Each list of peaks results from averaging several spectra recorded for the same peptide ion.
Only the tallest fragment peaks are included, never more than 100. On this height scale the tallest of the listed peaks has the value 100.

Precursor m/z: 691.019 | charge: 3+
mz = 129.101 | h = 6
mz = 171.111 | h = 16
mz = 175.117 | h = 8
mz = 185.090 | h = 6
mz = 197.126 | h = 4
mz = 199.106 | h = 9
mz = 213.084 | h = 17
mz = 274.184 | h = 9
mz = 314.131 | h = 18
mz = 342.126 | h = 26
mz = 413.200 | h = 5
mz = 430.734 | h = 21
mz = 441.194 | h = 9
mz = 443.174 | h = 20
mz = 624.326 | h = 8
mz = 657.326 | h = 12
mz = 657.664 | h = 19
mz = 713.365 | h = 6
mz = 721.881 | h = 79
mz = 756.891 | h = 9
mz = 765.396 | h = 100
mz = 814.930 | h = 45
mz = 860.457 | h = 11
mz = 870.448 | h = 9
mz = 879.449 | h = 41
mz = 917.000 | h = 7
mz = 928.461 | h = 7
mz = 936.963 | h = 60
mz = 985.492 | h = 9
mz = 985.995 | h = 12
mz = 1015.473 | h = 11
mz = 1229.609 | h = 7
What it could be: {"TPDEVSPVTLGDNLTSNRR": "good, 90%"}
Modified residues: none | Chemical formula: C85H143N27O33 | Calculated monoisotopic mass: 2070.0342 Da | Source protein: 4-deoxy-L-threo-5-hexosulose-uronate ketol-isomerase (kduI, Q46938) | Organism: Escherichia coli | Order taken from the database: P7-D12, N13-R18
Labelled peaks:
- 765.40: y(14)^2+
- 721.88: y(13)^2+
- 936.96: y(17)^2+
- 814.93: y(15)^2+
- 879.45: y(16)^2+
- 342.13: internal-PDE
- 430.73: y(7)^2+
- 443.17: b(4)
- 657.66: y(18)^3+ M+1
- 314.13: b(3)
- 213.08: internal-PD
- 171.11: a(2)
- 986.00: y(18)^2+ M+1
- 657.33: y(18)^3+
- 860.46: y(7)
- 1015.47: y(9)-NH3
- 441.19: internal-PDEV
- 199.11: b(2)
- 985.49: y(18)^2+
- 870.45: y(16)-H2O^2+
- 175.12: y(1)
- 1229.61: y(11)-NH3
- 713.37: y(13)-NH3^2+
- 185.09: internal-SP
- 413.20: internal-EVSP
- 197.13: internal-PV

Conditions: The sample is from Escherichia coli. For these spectra the fragmentation method was HCD.